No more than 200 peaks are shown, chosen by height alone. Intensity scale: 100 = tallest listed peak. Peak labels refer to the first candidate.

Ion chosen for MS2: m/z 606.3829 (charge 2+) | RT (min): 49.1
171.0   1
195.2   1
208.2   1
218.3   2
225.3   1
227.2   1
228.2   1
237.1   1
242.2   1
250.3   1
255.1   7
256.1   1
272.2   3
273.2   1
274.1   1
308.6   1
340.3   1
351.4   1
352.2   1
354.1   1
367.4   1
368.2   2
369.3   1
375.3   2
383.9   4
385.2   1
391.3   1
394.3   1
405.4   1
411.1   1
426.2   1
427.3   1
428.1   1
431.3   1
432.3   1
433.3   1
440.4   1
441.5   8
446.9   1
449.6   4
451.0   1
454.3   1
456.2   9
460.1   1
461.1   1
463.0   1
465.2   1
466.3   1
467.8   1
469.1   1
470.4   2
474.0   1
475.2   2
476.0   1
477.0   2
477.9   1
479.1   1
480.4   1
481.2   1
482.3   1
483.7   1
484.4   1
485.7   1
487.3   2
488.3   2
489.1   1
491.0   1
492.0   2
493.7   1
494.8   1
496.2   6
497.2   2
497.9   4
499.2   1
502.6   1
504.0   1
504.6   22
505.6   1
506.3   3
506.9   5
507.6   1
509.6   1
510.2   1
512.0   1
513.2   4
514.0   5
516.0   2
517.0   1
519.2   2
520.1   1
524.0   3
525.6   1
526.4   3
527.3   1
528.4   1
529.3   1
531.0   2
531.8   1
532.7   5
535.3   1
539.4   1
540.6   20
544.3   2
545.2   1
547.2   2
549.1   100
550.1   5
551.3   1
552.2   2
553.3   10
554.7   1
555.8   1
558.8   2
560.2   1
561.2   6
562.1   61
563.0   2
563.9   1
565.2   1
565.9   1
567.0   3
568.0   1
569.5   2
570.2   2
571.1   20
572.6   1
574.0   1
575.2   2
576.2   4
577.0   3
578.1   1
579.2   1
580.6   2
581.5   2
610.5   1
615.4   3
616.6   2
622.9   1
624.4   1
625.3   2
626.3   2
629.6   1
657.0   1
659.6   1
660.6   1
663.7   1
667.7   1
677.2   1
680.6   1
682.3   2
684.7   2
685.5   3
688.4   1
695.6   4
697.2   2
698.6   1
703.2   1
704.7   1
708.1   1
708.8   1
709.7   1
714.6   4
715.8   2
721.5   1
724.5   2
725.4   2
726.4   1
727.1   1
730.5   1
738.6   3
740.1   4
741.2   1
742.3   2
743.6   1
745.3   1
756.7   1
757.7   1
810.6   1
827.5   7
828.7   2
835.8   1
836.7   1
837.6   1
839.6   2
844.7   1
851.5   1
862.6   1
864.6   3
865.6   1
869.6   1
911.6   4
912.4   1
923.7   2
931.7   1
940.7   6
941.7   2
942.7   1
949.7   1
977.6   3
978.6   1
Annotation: y9(2+) (549.1), b9(2+) (562.1), b9-H2O(2+) or b9-NH3(2+) (553.3), y7 (827.5), b2-NH3 (255.1), y8 (940.7), y6 (714.6), b2 (272.2), y5 (615.4), b7-NH3 (864.6), b8-NH3 (977.6), y8 isotope (941.7), b6 (725.4), y8-NH3 (923.7), y7 isotope (828.7), b8-NH3 isotope (978.6), b7-NH3 isotope (865.6), b6 isotope (726.4)
Peptide call: DRILVQRIKA (prob. 99%)
Error: +0.2 ppm
Matched intensity: 39%
Protein: 10 kDa heat shock protein, mitochondrial (hsp10, O59804)
Residues: 16-25
Protein's organism: Schizosaccharomyces pombe
Neutral mass: 1210.751 Da

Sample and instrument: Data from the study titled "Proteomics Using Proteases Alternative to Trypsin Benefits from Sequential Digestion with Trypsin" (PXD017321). The material is from Schizosaccharomyces pombe OY26. Sample details: strain: oy26; material: whole cell lysate; extract: in-gel digest with AspN. Protease used: Asp-N. MS/MS on LTQ Orbitrap Elite, fragmentation by CID. Expect fragment mass errors of up to 0.5 m/z.